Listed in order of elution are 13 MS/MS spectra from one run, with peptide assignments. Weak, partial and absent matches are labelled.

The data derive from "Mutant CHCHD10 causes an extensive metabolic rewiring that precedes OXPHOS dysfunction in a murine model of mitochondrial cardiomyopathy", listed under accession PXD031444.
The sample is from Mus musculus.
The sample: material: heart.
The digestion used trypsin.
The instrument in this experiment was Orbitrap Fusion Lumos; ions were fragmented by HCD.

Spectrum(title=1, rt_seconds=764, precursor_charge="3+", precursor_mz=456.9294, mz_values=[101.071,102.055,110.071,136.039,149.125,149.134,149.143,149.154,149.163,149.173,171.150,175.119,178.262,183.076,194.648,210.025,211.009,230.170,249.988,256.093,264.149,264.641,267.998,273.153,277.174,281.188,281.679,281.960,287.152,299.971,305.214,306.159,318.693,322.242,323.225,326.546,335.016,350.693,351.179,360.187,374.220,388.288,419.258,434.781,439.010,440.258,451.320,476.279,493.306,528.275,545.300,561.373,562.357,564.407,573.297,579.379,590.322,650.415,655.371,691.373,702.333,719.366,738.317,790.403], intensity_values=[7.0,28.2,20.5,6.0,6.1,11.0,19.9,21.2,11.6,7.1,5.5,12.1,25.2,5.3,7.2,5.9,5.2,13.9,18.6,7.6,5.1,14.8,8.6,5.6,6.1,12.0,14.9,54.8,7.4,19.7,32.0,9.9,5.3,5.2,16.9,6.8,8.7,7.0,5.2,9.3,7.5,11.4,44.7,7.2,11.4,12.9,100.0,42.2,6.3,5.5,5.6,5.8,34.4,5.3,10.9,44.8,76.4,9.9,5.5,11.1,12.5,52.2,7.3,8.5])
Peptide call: (tmtpro)-NGNEAQK(tmtpro) (confident)
Elemental formula: C45[13C]14H99N13[15N]4O19
Monoisotopic mass: 1367.7654 Da
Share of listed intensity explained: 51%
Species: Mus musculus
Observed mass: 1367.766 Da
Peaks accounted for: 451.32 y1 | 590.32 b3 | 719.37 b4 | 579.38 y2 | 419.26 b1 | 476.28 b2 | 562.36 y2-NH3 | 305.21 whole tag | 102.06 Imm-E | 281.68 y2-NH3++ | 702.33 b4-NH3 | 691.37 a4 | 573.30 b3-NH3 | 650.42 y3 | 790.40 b5 | 101.07 Imm-Q

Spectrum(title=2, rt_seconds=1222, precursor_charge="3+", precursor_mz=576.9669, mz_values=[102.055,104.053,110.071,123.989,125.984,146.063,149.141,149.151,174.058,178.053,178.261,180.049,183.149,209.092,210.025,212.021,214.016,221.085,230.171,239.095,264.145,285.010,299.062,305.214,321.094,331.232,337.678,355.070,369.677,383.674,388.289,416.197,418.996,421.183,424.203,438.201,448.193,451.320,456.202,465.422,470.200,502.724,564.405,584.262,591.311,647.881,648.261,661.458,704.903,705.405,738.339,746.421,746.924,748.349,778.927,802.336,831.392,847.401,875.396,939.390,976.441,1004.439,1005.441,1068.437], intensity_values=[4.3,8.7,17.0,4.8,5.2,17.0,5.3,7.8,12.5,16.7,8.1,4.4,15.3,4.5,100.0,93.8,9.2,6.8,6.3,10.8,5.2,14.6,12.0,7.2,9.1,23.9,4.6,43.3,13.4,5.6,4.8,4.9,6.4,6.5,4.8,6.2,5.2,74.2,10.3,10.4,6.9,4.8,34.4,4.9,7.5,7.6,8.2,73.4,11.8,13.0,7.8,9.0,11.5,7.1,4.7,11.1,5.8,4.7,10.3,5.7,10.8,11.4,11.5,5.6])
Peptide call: (ac)-MM(ox)NGRPGHEPLK(tmtpro) (probable)
Elemental formula: C67[13C]7H122N20[15N]2O21S2
Monoisotopic mass: 1727.8772 Da
Share of listed intensity explained: 44%
Species: Mus musculus
Observed mass: 1727.879 Da
Peaks accounted for: 451.32 y1 | 661.46 y3 | 564.41 y2 | 331.23 y3++ | 146.06 a1 | 110.07 Imm-H | 705.41 y10++ isotope | 174.06 b1 | 704.90 y10++ | 1005.44 b9-CH4SO isotope | 1004.44 b9-CH4SO | 802.34 b7 | 875.40 b8-CH4SO | 321.09 b2 | 104.05 Imm-M | 648.26 b5 | 738.34 b7-CH4SO | 647.88 y9++ | 305.21 whole tag | 470.20 b8++ | 421.18 int. PGHE | 939.39 b8 | 1068.44 b9 | 584.26 b5-CH4SO | 102.06 Imm-E

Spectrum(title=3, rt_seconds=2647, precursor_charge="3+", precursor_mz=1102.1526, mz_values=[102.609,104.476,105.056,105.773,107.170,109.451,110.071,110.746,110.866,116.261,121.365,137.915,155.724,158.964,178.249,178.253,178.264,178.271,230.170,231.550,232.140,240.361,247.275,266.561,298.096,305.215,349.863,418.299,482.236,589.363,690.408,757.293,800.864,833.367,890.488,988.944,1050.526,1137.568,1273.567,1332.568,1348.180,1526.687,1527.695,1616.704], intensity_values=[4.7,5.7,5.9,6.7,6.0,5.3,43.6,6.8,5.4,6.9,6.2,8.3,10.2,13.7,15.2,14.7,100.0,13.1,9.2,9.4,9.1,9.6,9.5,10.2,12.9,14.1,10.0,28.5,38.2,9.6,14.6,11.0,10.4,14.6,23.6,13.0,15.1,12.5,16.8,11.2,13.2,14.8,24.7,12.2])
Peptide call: (tmtpro)-LGNTEAC(cam)SPC(cam)HC(cam)SPVGSLSTQC(cam)DSYGR (probable)
Elemental formula: C126[13C]7H211N39[15N]2O49S4
Monoisotopic mass: 3303.4338 Da
Share of listed intensity explained: 42%
Species: Mus musculus
Observed mass: 3303.436 Da
Peaks accounted for: 110.07 Imm-H | 482.24 y4 | 418.30 b1 | 1527.70 y14 isotope | 890.49 b6 | 1273.57 y11 | 1050.53 b7 | 1526.69 y14 | 690.41 b4 | 305.22 whole tag | 1137.57 b8 | 757.29 y6 | 589.36 b3 | 232.14 y2

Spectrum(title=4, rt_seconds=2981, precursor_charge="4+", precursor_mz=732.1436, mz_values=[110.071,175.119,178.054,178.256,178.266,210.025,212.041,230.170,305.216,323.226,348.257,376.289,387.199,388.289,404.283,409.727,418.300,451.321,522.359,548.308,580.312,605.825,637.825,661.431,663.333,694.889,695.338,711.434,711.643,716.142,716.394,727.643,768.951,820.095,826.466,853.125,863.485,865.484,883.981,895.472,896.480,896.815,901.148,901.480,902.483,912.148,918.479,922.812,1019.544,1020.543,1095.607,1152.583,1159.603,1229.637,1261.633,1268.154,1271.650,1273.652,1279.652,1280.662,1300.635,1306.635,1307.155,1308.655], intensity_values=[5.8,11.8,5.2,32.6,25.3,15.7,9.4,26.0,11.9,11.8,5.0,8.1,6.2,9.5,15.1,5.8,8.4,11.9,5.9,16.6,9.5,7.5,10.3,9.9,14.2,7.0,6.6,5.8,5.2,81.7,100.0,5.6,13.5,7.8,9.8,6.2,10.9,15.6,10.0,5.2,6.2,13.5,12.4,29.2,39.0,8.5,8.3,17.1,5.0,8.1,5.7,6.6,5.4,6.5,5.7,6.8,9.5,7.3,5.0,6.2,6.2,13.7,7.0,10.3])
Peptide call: (tmtpro)-VGGAEGTK(tmtpro)LDDDFK(tmtpro)EM(ox)ER (probable)
Elemental formula: C107[13C]21H208N26[15N]6O42S
Monoisotopic mass: 2924.5371 Da
Share of listed intensity explained: 41%
Species: Mus musculus
Observed mass: 2924.545 Da
Peaks accounted for: 716.39 precursor-CH4SO++++ isotope | 716.14 precursor-CH4SO++++ | 548.31 y6-CH4SO++ | 404.28 b1 | 768.95 b10++ | 305.22 whole tag | 175.12 y1 | 637.83 y7++ | 883.98 b12++ | 826.47 b11++ | 580.31 y6++ | 376.29 a1 | 605.83 y7-CH4SO++ | 695.34 y8++ | 1229.64 y17-CH4SO++ | 387.20 y3-CH4SO | 711.43 b9++ | 1261.63 y17++ | 727.64 precursor-H2O++++ | 1159.60 y6

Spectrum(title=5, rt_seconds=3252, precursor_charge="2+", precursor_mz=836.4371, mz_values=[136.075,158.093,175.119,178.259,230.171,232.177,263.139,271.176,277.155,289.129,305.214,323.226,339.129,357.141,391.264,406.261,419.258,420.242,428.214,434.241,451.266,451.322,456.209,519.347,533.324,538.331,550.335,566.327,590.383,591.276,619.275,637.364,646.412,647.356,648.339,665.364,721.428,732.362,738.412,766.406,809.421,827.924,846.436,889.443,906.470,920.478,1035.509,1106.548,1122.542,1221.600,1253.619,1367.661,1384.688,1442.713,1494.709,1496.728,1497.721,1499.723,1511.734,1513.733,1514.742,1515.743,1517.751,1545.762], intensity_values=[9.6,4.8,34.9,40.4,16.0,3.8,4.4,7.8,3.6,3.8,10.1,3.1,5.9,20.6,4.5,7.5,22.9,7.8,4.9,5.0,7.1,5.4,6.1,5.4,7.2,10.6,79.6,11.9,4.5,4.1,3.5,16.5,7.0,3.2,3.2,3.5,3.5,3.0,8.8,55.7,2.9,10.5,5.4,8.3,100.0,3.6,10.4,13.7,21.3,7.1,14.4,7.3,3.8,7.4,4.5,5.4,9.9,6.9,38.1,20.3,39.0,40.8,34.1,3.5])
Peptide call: (tmtpro)-NFAEPGSDVYLR (confident)
Elemental formula: C69[13C]7H115N17[15N]2O23
Monoisotopic mass: 1670.8589 Da
Share of listed intensity explained: 60%
Species: Mus musculus
Observed mass: 1670.860 Da
Peaks accounted for: 906.47 y8 | 550.34 y4 | 766.41 b4 | 175.12 y1 | 419.26 b1 | 1122.54 b8 | 357.14 int. PGSD | 637.36 b3 | 1253.62 y11 | 1106.55 y10 | 566.33 b2 | 538.33 a2 | 827.92 precursor-NH3++ | 1035.51 y9 | 305.21 whole tag | 136.08 Imm-Y | 738.41 a4 | 889.44 y8-NH3 | 271.18 y2-NH3 | 1221.60 b9 | 451.27 y3 | 456.21 int. PGSDV | 846.44 b5-NH3 | 434.24 y3-NH3 | 158.09 y1-NH3 | 391.26 a1 | 263.14 int. VY | 277.16 int. YL | 920.48 b6 | 619.28 int. PGSDVY | 665.36 y5 | 647.36 y5-H2O | 648.34 y5-NH3 | 809.42 y7

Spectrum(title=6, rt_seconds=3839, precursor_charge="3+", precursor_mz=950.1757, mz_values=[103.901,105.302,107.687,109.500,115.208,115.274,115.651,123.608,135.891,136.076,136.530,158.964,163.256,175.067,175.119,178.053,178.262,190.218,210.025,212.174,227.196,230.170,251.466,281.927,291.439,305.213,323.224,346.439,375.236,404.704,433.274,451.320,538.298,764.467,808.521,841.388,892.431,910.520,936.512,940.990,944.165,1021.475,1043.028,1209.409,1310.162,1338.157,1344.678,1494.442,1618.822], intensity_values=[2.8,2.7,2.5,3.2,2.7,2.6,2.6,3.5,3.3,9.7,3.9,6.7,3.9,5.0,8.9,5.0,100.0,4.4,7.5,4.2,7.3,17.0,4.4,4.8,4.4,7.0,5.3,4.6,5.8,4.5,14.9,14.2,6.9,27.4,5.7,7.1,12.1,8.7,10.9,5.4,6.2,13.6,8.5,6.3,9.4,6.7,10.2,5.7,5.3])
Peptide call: (tmtpro)-QTNEDELSVC(cam)K(tmtpro)GDIIYVTR (probable)
Elemental formula: C110[13C]14H204N28[15N]4O41S
Monoisotopic mass: 2847.4934 Da
Share of listed intensity explained: 30%
Species: Mus musculus
Observed mass: 2847.505 Da
Peaks accounted for: 764.47 y6 | 433.27 b1 | 1021.48 b6 | 892.43 b5 | 936.51 y8 | 136.08 Imm-Y | 175.12 y1 | 1043.03 b13++ | 305.21 whole tag | 538.30 y4 | 944.17 precursor-H2O+++ | 375.24 y3

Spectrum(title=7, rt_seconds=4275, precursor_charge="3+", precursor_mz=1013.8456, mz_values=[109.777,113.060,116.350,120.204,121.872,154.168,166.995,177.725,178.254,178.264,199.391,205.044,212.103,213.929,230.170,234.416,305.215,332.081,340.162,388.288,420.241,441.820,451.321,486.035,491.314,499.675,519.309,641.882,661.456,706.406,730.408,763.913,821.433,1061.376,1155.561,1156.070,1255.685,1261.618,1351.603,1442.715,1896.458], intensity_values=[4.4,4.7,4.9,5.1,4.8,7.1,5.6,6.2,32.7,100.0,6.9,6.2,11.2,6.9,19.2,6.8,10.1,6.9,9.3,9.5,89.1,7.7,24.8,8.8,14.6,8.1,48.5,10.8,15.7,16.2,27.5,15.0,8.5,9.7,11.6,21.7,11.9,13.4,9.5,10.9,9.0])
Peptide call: (tmtpro)-DVPNPNQVDDDDEGFRFNPLK(tmtpro) (probable)
Elemental formula: C121[13C]14H205N31[15N]4O44
Monoisotopic mass: 3038.5231 Da
Share of listed intensity explained: 51%
Species: Mus musculus
Observed mass: 3038.515 Da
Peaks accounted for: 420.24 b1 | 519.31 b2 | 730.41 b4 | 451.32 y1 | 1156.07 y17++ isotope | 706.41 y9++ | 661.46 y3 | 763.91 y10++ | 491.31 a2 | 1155.56 y17++ | 212.10 int. PN | 641.88 y8++ | 305.22 whole tag | 340.16 int. PNQ | 821.43 y11++

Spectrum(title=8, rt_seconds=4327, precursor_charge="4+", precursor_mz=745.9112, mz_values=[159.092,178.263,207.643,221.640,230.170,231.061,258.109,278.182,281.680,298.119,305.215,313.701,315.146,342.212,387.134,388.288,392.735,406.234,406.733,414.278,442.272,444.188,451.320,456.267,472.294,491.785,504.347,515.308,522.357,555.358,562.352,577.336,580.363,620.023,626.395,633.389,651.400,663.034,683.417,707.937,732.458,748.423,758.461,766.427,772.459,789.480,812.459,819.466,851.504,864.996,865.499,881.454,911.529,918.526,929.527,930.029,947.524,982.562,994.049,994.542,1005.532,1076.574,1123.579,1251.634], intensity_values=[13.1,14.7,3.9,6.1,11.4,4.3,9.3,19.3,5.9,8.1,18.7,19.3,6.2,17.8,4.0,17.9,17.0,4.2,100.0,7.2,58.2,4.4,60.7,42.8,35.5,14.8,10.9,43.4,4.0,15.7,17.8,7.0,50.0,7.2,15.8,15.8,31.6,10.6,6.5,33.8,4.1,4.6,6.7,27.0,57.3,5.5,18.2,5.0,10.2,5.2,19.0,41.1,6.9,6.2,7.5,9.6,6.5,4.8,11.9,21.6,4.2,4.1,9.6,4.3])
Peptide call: (tmtpro)-HLAGEVAK(tmtpro)EWQELDDAEK(tmtpro) (confident)
Elemental formula: C114[13C]21H213N27[15N]6O41
Monoisotopic mass: 2979.6123 Da
Share of listed intensity explained: 88%
Species: Mus musculus
Observed mass: 2979.616 Da
Peaks accounted for: 406.73 b5++ | 451.32 y1 | 442.27 b1 | 772.46 b9++ | 580.36 y2 | 515.31 b9+++ | 456.27 b6++ | 881.45 y5 | 472.29 b8+++ | 707.94 b8++ | 651.40 y3 | 766.43 y4 | 994.54 y6 | 313.70 b3++ | 278.18 b2++ | 865.50 b10++ | 305.22 whole tag | 812.46 b5 | 342.21 b4++ | 562.35 y2-H2O | 626.40 b3 | 633.39 y3-H2O | 555.36 b2 | 491.79 b7++ | 159.09 Imm-W | 994.05 b12++ | 504.35 int. AK(tmtpro) | 663.03 b12+++ | 930.03 b11++ isotope | 1123.58 y7 | 258.11 int. QE | 929.53 b11++ | 414.28 a1 | 620.02 b11+++ | 577.34 b10+++ | 911.53 b6 | 683.42 b4 | 315.15 int. WQ | 221.64 b1++ | 281.68 y2-H2O++ | 819.47 int. AK(tmtpro)EW | 982.56 b7 | 748.42 y4-H2O | 444.19 int. EWQ | 1251.63 y8 | 231.06 int. DD | 732.46 int. EVAK(tmtpro) | 1076.57 y13-NH3++

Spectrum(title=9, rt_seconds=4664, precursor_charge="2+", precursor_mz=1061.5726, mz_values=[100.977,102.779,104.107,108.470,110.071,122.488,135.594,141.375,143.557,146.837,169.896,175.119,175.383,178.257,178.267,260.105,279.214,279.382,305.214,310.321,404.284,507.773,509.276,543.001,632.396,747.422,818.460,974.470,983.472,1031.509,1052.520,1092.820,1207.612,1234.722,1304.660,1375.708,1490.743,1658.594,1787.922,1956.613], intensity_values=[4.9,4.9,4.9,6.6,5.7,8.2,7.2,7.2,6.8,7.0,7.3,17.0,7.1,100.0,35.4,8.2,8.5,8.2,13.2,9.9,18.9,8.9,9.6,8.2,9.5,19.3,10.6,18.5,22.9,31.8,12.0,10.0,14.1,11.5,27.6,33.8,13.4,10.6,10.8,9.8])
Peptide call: (tmtpro)-VLDDAPPGTQEYIMLR (probable)
Elemental formula: C88[13C]7H153N21[15N]2O29S
Monoisotopic mass: 2121.1101 Da
Share of listed intensity explained: 30%
Observed mass: 2121.131 Da
Peaks accounted for: 1375.71 y12 | 1304.66 y11 | 747.42 b4 | 404.28 b1 | 175.12 y1 | 1207.61 y10 | 1490.74 y13 | 305.21 whole tag | 818.46 b5 | 632.40 b3

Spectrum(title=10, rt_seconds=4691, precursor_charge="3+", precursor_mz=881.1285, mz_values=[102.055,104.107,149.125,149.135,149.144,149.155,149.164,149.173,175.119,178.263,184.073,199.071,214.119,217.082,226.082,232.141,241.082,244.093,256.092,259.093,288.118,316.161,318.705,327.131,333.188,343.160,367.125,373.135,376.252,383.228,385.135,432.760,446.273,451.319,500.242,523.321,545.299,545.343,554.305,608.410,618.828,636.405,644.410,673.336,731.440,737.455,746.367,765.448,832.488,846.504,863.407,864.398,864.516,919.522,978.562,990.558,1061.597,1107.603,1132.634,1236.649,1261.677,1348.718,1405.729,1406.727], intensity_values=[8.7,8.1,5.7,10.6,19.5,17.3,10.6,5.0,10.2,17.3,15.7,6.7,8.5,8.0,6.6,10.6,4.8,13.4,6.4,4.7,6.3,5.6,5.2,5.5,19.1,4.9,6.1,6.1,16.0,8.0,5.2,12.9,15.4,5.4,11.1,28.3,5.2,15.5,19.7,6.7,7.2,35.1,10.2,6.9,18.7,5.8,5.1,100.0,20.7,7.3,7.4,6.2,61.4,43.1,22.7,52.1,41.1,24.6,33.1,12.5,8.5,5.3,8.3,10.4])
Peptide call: (tmtpro)-AFLEVNEEGSEAAASTSVVITGR (confident)
Elemental formula: C107[13C]7H186N28[15N]2O41
Monoisotopic mass: 2640.3567 Da
Share of listed intensity explained: 76%
Species: Mus musculus
Observed mass: 2640.364 Da
Peaks accounted for: 765.45 b4 | 864.52 b5 | 990.56 y10 | 919.52 y9 | 1061.60 y11 | 636.41 b3 | 1132.63 y12 | 523.32 b2 | 1107.60 b7 | 978.56 b6 | 832.49 y8 | 333.19 y3 | 731.44 y7 | 376.25 b1 | 545.34 y5 | 446.27 y4 | 244.09 int. NE | 1236.65 b8 | 232.14 y2 | 1406.73 y15 isotope | 175.12 y1 | 644.41 y6 | 102.06 Imm-E | 214.12 int. VN | 1261.68 y13 | 1405.73 y15 | 217.08 int. SE | 846.50 b5-H2O | 199.07 int. SE-H2O | 608.41 a3 | 226.08 int. NE-H2O | 288.12 int. SEA | 373.14 int. NEE | 737.46 a4 | 316.16 y3-NH3 | 1348.72 y14 | 343.16 int. EVN | 241.08 int. EE-H2O | 259.09 int. EE

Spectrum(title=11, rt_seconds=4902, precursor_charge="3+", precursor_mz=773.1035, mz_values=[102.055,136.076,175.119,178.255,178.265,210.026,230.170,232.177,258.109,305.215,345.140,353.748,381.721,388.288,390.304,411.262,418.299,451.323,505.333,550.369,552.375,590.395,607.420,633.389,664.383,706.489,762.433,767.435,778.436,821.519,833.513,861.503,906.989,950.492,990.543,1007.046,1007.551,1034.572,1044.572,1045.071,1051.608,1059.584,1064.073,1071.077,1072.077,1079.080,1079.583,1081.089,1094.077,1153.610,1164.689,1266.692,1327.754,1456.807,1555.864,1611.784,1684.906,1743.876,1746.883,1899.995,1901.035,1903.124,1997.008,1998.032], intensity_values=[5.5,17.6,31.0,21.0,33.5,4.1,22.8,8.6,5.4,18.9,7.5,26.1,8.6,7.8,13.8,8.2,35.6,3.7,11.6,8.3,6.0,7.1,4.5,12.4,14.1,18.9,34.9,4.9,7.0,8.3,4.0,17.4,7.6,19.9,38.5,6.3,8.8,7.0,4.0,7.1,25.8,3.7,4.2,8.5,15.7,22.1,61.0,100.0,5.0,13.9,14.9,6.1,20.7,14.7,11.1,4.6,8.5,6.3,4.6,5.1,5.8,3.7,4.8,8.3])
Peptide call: (tmtpro)-LSQEVEYLTEDVK(tmtpro)R (confident)
Elemental formula: C90[13C]14H171N21[15N]4O33
Monoisotopic mass: 2316.2822 Da
Share of listed intensity explained: 52%
Species: Mus musculus
Observed mass: 2316.289 Da
Peaks accounted for: 990.54 b6 | 418.30 b1 | 762.43 b4 | 175.12 y1 | 353.75 y3++ | 1051.61 y6 | 1327.75 y8 | 706.49 y3 | 305.22 whole tag | 136.08 Imm-Y | 861.50 b5 | 1164.69 y7 | 1456.81 y9 | 664.38 y8++ | 1153.61 b7 | 390.30 a1 | 633.39 b3 | 505.33 b2 | 1555.86 y10 | 1684.91 y11 | 821.52 y4 | 411.26 y4++ | 906.99 y12++ | 345.14 int. SQE | 590.40 y2-NH3 | 1034.57 y6-NH3 | 778.44 y10++ | 1266.69 b8 | 102.06 Imm-E | 258.11 int. QE | 1900.00 y13 | 607.42 y2

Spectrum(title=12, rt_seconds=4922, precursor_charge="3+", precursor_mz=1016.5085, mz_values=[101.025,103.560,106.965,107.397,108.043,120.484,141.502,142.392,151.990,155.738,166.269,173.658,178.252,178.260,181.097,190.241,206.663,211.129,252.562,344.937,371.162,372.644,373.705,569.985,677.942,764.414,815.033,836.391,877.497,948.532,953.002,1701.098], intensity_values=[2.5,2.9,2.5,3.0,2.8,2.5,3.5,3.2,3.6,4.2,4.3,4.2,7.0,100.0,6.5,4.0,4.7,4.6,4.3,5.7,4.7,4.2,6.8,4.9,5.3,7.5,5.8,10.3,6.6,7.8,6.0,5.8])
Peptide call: (tmtpro)-GAETTLALPM(ox)ASDLELYDVTENSMR (possible)
Observed mass: 3046.504 Da
Peaks accounted for: 836.39 y7 | 948.53 b7 | 764.41 b5 | 877.50 b6

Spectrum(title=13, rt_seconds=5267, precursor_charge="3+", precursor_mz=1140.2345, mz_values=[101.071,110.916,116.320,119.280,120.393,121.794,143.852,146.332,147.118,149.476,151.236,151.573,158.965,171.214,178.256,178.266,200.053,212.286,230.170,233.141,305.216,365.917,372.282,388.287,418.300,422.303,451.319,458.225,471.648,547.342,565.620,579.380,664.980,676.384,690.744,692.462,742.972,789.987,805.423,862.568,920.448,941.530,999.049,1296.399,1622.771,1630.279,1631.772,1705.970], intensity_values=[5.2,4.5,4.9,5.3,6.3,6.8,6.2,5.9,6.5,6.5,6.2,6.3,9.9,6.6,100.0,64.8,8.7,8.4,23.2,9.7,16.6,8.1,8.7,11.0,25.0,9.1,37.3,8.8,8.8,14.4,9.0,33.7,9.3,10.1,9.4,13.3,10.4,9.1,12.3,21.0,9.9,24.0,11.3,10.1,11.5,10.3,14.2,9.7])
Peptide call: (tmtpro)-LEEEDEDEEDGERGC(cam)TFLVGLIQK(tmtpro) (probable)
Elemental formula: C133[13C]14H234N32[15N]4O54S
Monoisotopic mass: 3417.6743 Da
Share of listed intensity explained: 34%
Observed mass: 3417.682 Da
Peaks accounted for: 451.32 y1 | 579.38 y2 | 418.30 b1 | 941.53 y14++ | 862.57 y5 | 305.22 whole tag | 547.34 b2 | 692.46 y3 | 805.42 b4 | 999.05 y15++ | 676.38 b3 | 920.45 b5 | 101.07 Imm-Q